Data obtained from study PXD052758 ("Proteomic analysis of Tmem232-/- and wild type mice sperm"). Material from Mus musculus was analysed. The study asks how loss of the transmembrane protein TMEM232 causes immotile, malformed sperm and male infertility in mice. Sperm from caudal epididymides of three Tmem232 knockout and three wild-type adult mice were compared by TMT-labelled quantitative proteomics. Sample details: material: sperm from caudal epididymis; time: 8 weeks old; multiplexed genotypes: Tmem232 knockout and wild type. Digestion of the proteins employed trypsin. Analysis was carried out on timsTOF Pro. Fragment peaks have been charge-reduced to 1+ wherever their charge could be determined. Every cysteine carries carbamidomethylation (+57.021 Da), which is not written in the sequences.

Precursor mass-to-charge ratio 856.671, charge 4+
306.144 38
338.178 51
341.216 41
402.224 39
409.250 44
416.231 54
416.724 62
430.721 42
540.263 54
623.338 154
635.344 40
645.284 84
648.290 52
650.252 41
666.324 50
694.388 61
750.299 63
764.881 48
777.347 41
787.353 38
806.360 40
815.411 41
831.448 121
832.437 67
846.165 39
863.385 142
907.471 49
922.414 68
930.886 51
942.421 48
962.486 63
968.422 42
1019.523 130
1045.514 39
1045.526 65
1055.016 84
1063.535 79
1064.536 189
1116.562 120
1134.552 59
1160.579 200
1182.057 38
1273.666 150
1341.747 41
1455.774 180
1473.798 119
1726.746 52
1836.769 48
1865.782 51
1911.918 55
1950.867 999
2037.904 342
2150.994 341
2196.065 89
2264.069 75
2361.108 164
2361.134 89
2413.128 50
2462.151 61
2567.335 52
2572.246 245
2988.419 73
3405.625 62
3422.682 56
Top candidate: VSIHSLGHMTPILSPQNLLSCDTHHQQGCR [fairly confident]
Mods: only the fixed ones; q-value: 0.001; Source protein: Tubulointerstitial nephritis antigen-like (Tinagl1, Q99JR5); Species: Mus musculus; Observed mass: 3422.655 Da
Interpreted peaks:
306.144 38 ?
338.178 51 ?
341.216 41 internal NLL
402.224 39 ?
409.250 44 ?
416.231 54 b8^2+
416.724 62 ?
430.721 42 ?
540.263 54 ?
623.338 154 ?
635.344 40 ?
645.284 84 ?
648.290 52 y5
650.252 41 ?
666.324 50 ?
694.388 61 b7
750.299 63 ?
764.881 48 ?
777.347 41 ?
787.353 38 ?
806.360 40 y13^2+
815.411 41 ?
831.448 121 b8
832.437 67 ?
846.165 39 ?
863.385 142 y14^2+
907.471 49 ?
922.414 68 y7
930.886 51 ?
942.421 48 ?
962.486 63 b9
968.422 42 ?
1019.523 130 ?
1045.514 39 ?
1045.526 65 b10-18
1055.016 84 ?
1063.535 79 b10
1064.536 189 ?
1116.562 120 ?
1134.552 59 ?
1160.579 200 b11
1182.057 38 ?
1273.666 150 b12
1341.747 41 ?
1455.774 180 b14-18
1473.798 119 b14
1726.746 52 ?
1836.769 48 y15-17
1865.782 51 ?
1911.918 55 ?
1950.867 999 y16
2037.904 342 y17
2150.994 341 y18
2196.065 89 ?
2264.069 75 y19
2361.108 164 y20
2361.134 89 ?
2413.128 50 ?
2462.151 61 y21
2567.335 52 ?
2572.246 245 ?
2988.419 73 ?
3405.625 62 ?
3422.682 56 ?